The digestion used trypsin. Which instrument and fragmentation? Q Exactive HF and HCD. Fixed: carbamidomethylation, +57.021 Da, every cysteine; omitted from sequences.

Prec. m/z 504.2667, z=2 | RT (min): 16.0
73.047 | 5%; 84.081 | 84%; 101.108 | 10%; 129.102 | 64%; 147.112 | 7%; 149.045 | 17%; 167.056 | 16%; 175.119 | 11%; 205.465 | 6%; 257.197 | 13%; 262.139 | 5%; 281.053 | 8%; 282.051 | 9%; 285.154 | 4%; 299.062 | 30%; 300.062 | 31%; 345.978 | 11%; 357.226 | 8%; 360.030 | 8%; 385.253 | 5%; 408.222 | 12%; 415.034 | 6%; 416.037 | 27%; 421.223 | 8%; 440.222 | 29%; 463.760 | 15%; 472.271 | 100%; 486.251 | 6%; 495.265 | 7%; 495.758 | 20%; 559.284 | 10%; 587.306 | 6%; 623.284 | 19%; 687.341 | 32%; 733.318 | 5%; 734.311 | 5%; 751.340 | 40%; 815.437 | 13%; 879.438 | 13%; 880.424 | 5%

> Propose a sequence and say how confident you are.
KKQSDVM[+15.9949]R
Match confidence: very strong, 99%

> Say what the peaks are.
- imm(K-NH3), 84.081
- a1, 101.108
- y1, 175.119
- b2, 257.197
- b5-H2O(2+), 285.154
- y3-CH4SO, 357.226
- b3, 385.253
- y7-CH4SO(2+), 408.222
- y3, 421.223
- y7(2+), 440.222
- parent-CH4SO(2+), 472.271
- parent-H2O(2+), 495.265
- parent-NH3(2+), 495.758
- y5-CH4SO, 559.284
- y5, 623.284
- y6-CH4SO, 687.341
- y6-NH3, 734.311
- y6, 751.340
- y7-CH4SO, 815.437
- y7, 879.438